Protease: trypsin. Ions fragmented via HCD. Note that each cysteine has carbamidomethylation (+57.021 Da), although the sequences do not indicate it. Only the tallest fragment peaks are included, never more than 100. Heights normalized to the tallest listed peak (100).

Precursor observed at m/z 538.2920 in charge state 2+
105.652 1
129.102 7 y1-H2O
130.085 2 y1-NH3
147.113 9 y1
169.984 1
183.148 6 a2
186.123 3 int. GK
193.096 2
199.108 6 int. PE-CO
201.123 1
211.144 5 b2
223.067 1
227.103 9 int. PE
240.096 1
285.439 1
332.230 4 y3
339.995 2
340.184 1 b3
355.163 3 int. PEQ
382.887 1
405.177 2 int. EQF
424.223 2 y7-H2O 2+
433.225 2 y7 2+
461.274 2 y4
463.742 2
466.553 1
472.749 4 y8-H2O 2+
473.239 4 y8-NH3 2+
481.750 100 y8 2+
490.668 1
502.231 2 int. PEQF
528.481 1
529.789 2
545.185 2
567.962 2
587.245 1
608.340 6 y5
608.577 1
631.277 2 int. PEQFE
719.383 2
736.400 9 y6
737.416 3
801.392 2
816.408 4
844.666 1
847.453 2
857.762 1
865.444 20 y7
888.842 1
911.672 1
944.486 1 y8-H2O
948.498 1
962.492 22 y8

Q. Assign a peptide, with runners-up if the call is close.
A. LPEQFEGKK
Probability: 0.99

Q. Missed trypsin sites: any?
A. 1 left uncut: after K8.